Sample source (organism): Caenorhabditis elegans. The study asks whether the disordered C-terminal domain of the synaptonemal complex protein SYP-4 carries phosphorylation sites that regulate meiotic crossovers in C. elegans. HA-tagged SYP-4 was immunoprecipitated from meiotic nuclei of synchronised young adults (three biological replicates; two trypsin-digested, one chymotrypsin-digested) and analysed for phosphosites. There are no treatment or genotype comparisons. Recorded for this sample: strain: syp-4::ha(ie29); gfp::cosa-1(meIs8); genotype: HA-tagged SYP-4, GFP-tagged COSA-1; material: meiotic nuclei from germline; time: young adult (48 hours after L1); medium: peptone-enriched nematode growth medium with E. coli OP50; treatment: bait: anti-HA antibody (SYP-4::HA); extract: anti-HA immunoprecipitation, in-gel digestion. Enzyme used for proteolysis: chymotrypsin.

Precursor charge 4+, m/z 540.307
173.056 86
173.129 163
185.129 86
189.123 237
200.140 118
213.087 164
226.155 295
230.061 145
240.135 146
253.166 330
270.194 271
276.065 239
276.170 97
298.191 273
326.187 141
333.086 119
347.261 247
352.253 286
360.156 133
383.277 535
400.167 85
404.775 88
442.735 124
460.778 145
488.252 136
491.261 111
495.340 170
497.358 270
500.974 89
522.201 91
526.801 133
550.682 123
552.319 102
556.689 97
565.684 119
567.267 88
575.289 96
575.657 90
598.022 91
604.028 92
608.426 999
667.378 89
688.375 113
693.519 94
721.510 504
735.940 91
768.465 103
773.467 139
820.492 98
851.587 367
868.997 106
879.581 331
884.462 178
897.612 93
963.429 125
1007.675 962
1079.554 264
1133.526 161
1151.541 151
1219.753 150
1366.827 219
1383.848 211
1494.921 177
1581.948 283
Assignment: IRLPKISAKPDFKSIC(+57.02)DGL, near certain
Modified residues: carbamidomethylation on C16; Formula: C97H164N26O27S; Bonds covered: 13 of 18; Protein: Probable arginine kinase F46H5.3 (F46H5.3, Q10454); Residues: 326-344; Protein's organism: Caenorhabditis elegans; Neutral mass: 2157.199 Da; Cleavage: one end was not made by the enzyme
Peak labels: 173.056 is int. DG | 189.123 is y2 | 200.140 is int. AK | 213.087 is int. PD | 226.155 is int. PK | 253.166 is b2-NH3 | 270.194 is b2 | 276.065 is int. C(+57.02)D | 276.170 is int. FK | 333.086 is int. C(+57.02)DG | 352.253 is b6-H2O++ | 360.156 is int. PDF | 383.277 is b3 | 404.775 is b7++ | 488.252 is int. KPDF | 495.340 is b9-H2O++ | 565.684 is b15+++ | 567.267 is y10-H2O++ | 608.426 is b5 | 693.519 is a6 | 721.510 is b6 | 851.587 is a8 | 879.581 is b8 | 1007.675 is b9 | 1133.526 is y10-H2O | 1151.541 is y10 | 1219.753 is b11 | 1366.827 is b12 | 1494.921 is b13 | 1581.948 is b14